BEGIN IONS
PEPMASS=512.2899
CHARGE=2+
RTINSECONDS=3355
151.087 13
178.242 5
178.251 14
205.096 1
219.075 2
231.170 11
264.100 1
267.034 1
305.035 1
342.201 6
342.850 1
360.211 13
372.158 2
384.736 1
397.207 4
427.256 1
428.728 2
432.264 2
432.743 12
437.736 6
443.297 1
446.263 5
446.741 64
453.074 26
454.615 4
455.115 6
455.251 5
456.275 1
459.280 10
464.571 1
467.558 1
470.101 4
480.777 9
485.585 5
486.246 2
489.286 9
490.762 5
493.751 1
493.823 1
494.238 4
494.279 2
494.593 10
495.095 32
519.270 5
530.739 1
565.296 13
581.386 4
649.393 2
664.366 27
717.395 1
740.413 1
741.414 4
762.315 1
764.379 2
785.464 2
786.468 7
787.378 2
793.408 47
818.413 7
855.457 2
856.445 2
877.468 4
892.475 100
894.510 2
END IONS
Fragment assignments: 231.170 = y2 +VI; 360.211 = y3 +E; 459.280 = y4 +V; 565.296 = b5; 664.366 = b6 +V; 793.408 = b7 +E; 397.207 = b7++; 892.475 = b8 +V; 446.741 = b8++; 342.201 = y3-H2O; 877.468 = y8-H2O; 437.736 = b8-H2O++; 427.256 = internal VVEV
Matches:
#1 KSYSVVEVI (firm)
Chemical formula: C47H78N10O15 | Monoisotopic mass: 1022.5648 Da | Share of listed intensity explained: 56% | Cleavages seen: 4 of 8 | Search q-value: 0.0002 | Taxon: Homo sapiens | Neutral mass: 1022.565 Da | Stretches of unproven order: K1-V5

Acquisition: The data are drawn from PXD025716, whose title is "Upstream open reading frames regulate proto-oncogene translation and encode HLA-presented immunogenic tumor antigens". Species of origin: Homo sapiens. Sample details: material: CD34-enriched hematopoietic progenitor cells from mobilized blood; clinical group: benign (no hematological malignancy); extract: HLA class I peptides (W6/32 immunoaffinity); method: nano-LC-MS/MS, Orbitrap Fusion Lumos, CID, positive. The peptides went into the measurement without being digested by a protease. Fragmented by CID.